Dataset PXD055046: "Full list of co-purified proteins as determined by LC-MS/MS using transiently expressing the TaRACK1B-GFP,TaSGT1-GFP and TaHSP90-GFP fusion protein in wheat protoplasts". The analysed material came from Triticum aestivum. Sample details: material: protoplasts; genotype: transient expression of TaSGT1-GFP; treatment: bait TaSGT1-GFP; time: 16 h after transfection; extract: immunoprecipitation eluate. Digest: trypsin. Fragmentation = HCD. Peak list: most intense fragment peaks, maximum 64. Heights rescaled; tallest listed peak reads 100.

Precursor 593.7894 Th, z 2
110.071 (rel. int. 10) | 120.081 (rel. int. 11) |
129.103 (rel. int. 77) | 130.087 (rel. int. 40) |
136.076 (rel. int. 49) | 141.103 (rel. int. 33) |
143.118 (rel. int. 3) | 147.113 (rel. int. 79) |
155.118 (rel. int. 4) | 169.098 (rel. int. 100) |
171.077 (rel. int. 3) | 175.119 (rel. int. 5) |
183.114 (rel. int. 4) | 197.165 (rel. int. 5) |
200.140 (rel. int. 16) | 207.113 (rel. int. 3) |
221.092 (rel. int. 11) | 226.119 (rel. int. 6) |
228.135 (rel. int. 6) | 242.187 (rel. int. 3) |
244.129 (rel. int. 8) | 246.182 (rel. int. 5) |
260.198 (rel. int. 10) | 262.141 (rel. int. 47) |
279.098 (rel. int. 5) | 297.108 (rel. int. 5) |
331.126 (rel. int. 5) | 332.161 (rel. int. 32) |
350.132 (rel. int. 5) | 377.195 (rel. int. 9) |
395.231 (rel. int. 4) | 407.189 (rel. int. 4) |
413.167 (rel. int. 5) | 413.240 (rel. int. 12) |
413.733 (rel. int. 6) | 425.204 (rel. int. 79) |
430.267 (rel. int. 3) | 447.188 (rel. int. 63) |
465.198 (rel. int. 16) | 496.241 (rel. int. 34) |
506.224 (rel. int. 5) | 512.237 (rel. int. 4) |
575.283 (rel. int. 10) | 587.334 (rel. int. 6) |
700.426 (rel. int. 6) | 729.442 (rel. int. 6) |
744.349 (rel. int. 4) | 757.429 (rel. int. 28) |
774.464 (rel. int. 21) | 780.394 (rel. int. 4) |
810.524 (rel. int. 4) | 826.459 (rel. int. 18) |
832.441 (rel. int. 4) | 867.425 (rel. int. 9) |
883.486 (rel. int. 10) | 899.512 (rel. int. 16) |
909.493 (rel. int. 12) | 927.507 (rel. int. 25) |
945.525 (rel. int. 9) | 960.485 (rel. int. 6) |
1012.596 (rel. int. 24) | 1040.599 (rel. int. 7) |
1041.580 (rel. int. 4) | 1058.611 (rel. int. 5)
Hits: {"YGVSTQDAAFK": "90%"}
Elemental formula: C53H79N13O18
Monoisotopic mass: 1185.5666 Da
Precursor mass error: -2.0 ppm
Bond coverage: 4 of 10
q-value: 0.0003
Precursor neutral mass: 1185.564 Da
Peak assignments: 147.113 y1+, 780.394 y7+, 867.425 y8+, 221.092 b2+, 407.189 b4+, 129.103 y1-H2O+, 130.087 y1-NH3+, 425.204 y8-H2O++, 226.119 GVS-H2O internal, 244.129 GVS internal, 120.081 imm F, 136.076 imm Y